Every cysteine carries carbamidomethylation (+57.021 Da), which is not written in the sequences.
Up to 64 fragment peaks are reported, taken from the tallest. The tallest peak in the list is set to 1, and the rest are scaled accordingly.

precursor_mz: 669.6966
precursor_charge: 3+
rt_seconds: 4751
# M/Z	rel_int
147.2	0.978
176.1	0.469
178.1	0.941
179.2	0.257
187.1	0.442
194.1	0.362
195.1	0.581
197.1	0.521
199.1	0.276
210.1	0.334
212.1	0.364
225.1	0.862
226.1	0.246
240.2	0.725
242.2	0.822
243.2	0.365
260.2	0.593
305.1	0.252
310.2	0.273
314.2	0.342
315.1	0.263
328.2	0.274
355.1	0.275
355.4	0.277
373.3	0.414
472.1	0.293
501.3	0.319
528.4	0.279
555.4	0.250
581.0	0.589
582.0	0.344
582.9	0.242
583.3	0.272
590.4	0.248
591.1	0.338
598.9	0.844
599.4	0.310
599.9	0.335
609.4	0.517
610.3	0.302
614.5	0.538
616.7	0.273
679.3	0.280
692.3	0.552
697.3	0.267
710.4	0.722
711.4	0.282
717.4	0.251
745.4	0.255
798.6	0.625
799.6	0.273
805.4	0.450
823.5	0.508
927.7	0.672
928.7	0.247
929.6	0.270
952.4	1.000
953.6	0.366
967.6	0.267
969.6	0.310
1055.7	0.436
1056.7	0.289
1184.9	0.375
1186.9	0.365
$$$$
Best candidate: HSGPDDTIEKEALLQLLK
Estimated probability: 99%
Error: -0.2 ppm
Cleavages seen: 12 of 17
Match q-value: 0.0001
Measured neutral mass: 2006.068 Da
Matched peaks:
m/z 147.2: y1
m/z 260.2: y2
m/z 373.3: y3
m/z 501.3: y4
m/z 614.5: y5
m/z 798.6: y7
m/z 927.7: y8
m/z 1055.7: y9
m/z 528.4: y9++
m/z 1184.9: y10
m/z 225.1: b2
m/z 609.4: b6
m/z 305.1: b6++
m/z 710.4: b7
m/z 823.5: b8
m/z 952.4: b9
m/z 697.3: b13++
m/z 242.2: y2-H2O
m/z 355.4: y3-H2O
m/z 692.3: b7-H2O
m/z 805.4: b8-H2O
m/z 197.1: a2
m/z 711.4: b7 iso1
m/z 799.6: y7 iso1
m/z 928.7: y8 iso1
m/z 953.6: b9 iso1
m/z 1056.7: y9 iso1

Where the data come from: Digestion: trypsin. The experiment used HCD for fragmentation. Fragment tolerance: 0.5 m/z.